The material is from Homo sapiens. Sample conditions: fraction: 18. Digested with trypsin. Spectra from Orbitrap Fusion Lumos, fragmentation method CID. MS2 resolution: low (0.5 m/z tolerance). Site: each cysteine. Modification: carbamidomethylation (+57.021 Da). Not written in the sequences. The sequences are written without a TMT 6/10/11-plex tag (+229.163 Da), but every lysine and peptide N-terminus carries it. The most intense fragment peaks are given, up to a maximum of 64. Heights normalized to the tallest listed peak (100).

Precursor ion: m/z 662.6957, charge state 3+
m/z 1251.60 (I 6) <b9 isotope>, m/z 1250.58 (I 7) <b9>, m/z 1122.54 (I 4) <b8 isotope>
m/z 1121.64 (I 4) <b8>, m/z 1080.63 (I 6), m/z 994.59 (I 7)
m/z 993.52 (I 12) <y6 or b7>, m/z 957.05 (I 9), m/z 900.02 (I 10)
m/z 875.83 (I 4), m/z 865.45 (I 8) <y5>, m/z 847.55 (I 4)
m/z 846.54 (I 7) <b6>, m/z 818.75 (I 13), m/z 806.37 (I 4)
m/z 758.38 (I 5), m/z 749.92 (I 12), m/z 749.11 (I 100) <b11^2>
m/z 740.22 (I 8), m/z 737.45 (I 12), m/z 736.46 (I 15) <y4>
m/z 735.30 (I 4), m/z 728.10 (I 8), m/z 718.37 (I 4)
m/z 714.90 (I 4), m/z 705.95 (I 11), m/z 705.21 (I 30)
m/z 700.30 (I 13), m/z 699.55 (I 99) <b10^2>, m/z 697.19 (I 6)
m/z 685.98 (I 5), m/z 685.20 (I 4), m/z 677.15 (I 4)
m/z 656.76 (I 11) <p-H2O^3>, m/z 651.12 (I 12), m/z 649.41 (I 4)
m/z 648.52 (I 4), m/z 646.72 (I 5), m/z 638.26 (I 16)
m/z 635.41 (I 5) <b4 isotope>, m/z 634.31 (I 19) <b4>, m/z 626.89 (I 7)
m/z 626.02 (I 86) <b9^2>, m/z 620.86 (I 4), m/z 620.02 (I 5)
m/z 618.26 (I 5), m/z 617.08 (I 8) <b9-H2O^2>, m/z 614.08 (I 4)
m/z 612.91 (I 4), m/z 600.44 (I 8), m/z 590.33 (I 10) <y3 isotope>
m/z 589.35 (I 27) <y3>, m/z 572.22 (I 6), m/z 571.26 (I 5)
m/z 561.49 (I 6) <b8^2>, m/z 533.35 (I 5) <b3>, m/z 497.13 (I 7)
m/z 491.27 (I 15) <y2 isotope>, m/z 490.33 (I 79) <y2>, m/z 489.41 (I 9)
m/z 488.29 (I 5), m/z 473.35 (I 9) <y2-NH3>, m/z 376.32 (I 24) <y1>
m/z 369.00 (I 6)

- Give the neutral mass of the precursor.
  Computed: 1985.065 Da. Method: (m/z − 1.00728) × 3.

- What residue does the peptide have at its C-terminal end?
  Lysine (K)

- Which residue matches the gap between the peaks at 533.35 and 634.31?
  The distance between the peaks is 100.96, which fits the residue mass of threonine (T), 101.05.

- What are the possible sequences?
  GVFTPDFQEFVNK [confident, 99%]